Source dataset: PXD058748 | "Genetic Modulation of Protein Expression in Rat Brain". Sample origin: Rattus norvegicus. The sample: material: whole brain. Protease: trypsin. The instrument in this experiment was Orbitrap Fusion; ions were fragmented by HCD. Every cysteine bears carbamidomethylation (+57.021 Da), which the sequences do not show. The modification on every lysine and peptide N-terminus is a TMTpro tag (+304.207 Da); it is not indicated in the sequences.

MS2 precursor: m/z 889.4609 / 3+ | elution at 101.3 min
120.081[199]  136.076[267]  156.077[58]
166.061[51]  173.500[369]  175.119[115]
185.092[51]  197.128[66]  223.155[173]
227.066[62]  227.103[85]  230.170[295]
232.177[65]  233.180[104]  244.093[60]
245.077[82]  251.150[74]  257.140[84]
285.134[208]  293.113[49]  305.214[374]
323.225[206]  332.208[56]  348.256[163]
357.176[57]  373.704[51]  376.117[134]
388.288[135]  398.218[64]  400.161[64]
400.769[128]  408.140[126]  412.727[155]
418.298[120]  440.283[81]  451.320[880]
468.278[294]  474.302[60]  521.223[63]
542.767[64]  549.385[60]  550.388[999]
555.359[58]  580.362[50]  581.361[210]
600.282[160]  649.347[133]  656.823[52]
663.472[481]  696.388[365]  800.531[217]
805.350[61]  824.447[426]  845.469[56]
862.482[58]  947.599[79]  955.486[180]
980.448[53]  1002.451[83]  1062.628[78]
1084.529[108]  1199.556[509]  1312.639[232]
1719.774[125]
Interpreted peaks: y1 +K 451.320, y2 +V 550.388, y3 +I 663.472, y4 +H 800.531, y4^2 400.769, y5 +F 947.599, y5^2 474.302, y6 +D 1062.628, b1 +Y 468.278, b2 +L 581.361, b3 +D 696.388, b4 +Q 824.447, b5 +M 955.486, b6 +E 1084.529, b7 +D 1199.556, b8 +L 1312.639, b11 +YED 1719.774, b13^2 +FH 1002.451, a1 440.283, internal HI-CO 223.155, internal ED-H2O 227.066, internal DQ 244.093, internal ED 245.077, internal HI 251.150, internal FH-CO 257.140, internal FH 285.134, internal YE 293.113, internal LDQ 357.176, internal MED 376.117, internal FHI 398.218, internal DFH 400.161, internal YED 408.140, internal EDLY 521.223, immonium F 120.081, immonium Y 136.076, whole tag 305.214
Best hit: YLDQMEDLYEDFHIVK (0.99)
Molecular formula: C110[13C]14H186N22[15N]4O36S; Monoisotopic mass: 2665.3595 Da; Precursor error: +0.5 ppm; Bond coverage: 14 of 15; Organism: Rattus norvegicus; Residues whose order the peaks leave open: Y9-E10